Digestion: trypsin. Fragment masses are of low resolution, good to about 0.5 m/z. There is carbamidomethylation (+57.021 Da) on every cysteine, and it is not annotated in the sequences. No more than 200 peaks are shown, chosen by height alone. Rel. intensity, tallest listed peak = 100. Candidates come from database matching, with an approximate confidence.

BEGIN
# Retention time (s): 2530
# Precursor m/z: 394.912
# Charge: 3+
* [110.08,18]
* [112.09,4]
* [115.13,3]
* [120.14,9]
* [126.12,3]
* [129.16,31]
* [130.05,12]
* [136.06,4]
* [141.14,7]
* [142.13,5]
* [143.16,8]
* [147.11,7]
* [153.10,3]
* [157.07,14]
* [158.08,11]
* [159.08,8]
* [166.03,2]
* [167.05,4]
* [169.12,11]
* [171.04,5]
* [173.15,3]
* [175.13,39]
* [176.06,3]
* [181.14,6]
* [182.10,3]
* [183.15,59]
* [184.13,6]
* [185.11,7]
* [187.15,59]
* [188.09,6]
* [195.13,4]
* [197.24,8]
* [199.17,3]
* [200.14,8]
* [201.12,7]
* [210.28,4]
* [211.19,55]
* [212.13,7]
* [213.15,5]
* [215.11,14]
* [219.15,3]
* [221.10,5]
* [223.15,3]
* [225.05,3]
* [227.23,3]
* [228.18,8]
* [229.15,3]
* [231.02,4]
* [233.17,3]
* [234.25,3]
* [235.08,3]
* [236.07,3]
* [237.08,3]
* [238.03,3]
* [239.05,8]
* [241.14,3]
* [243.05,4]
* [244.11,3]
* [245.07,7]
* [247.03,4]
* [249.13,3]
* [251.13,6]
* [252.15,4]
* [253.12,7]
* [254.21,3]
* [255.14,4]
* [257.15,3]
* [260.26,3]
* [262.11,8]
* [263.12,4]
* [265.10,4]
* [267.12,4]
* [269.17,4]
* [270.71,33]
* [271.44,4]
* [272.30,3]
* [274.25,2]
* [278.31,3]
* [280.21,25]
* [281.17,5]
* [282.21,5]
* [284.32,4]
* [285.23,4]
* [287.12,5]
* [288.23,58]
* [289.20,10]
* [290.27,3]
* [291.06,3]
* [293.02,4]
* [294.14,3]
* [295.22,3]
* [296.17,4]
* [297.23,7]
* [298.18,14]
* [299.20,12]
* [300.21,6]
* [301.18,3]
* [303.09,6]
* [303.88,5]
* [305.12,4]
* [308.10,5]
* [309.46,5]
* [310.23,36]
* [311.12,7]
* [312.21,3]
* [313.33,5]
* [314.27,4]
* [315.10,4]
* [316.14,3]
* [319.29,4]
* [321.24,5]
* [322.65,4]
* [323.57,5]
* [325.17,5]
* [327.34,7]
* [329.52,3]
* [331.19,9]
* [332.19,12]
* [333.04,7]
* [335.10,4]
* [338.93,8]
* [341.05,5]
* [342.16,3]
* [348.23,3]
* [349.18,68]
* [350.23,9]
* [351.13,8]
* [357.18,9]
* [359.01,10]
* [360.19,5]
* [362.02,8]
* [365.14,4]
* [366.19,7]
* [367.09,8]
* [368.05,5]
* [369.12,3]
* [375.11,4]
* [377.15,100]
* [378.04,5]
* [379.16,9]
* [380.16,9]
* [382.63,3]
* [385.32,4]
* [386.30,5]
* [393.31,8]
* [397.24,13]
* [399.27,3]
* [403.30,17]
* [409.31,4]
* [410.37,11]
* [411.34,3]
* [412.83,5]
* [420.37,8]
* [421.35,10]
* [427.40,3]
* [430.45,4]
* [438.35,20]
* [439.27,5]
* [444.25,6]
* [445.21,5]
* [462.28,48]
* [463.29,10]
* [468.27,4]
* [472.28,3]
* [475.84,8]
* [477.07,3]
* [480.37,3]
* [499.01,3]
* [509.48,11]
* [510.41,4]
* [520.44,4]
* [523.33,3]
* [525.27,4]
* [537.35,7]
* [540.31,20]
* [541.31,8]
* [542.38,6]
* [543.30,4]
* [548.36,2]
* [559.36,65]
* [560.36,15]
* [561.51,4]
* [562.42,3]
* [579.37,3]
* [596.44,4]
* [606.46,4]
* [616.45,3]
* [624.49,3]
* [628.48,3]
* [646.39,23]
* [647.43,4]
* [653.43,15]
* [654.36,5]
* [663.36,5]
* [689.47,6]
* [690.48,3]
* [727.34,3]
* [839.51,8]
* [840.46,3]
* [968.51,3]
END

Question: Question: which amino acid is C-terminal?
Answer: R = arginine.

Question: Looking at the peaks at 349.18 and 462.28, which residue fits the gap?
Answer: The spacing comes out at 113.10. That corresponds to leucine or isoleucine (L/I), residue mass 113.08.

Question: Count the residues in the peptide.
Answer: The peptide is 11 residues long.

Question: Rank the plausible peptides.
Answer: {"KVPLVSPISSR": 0.99}

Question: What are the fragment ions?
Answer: 157.07 y1-H2O, 175.13 y1, 211.19 b2-NH3, 228.18 b2, 280.21 y5^2, 331.19 y3-H2O, 332.19 y3-NH3, 349.18 y3, 350.23 y3 isotope, 410.37 a4, 438.35 b4, 439.27 b4 isotope, 462.28 y4, 463.29 y4 isotope, 559.36 y5, 560.36 y5 isotope, 646.39 y6, 647.43 y6 isotope